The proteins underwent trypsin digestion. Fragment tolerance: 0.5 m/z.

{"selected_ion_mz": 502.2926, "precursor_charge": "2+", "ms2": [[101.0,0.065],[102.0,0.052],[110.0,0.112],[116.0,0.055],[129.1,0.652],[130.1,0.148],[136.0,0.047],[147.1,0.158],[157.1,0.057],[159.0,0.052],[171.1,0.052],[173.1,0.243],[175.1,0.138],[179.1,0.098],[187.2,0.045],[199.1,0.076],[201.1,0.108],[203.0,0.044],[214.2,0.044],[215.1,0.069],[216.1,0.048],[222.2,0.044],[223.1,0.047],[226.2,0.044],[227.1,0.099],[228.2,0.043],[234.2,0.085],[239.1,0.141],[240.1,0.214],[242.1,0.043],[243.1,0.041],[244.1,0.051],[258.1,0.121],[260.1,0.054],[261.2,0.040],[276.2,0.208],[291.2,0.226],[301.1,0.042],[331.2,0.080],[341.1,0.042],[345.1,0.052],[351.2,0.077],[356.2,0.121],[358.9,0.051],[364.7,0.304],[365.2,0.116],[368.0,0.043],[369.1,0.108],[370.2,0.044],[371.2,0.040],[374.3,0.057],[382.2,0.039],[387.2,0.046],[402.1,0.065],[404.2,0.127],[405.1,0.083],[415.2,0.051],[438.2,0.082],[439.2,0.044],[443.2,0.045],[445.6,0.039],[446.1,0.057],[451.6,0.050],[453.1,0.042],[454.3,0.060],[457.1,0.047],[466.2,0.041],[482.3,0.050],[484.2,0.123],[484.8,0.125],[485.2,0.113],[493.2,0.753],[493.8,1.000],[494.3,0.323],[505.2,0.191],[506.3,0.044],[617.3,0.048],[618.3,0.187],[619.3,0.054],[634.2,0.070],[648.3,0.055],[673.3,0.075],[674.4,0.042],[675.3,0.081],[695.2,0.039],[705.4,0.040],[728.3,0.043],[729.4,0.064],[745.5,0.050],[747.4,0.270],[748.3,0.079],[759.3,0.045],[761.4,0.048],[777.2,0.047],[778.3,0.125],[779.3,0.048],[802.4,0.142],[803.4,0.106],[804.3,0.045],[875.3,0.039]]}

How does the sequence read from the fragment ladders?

Neutral precursor mass: 1002.571 Da, from m/z 502.2926 at charge 2+.

y ions read from the C-terminal end; the starting point is water plus a proton (19.018):
y1 147.1: +128.1 = K/Q
y2 234.2: +87.1 = S
y3 291.2: +57.0 = G
y4 404.2: +113.0 = L/I
y5 505.2: +101.0 = T
y6 618.3: +113.1 = L/I
y7 747.4: +129.1 = E
Last y -> MH+ (whole peptide): 256.2 = a gap consistent with K/Q + K/Q

Together the steps give [gap 256.2]ELTLGS(K/Q), with each open stretch written as its mass. L = Leu or Ile.

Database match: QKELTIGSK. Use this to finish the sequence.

QK weighs 256.154, for the gap of 256.2.
Its calculated mass is 1002.571 Da, and the precursor gives 1002.571.

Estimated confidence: confident, 99%
Marked peaks:
a1 101.0
y1-H2O 129.1
y1 147.1
y2 234.2
b2-H2O 239.1
b2-NH3 240.1
y3 291.2
b3-NH3 369.1
y4-NH3 387.2
y4 404.2
y8++ 438.2
b4-NH3 482.3
parent-H2O++ 493.2
y5 505.2
y5 13C 506.3
y6 618.3
y6 13C 619.3
y7-H2O 729.4
y7 747.4
y7 13C 748.3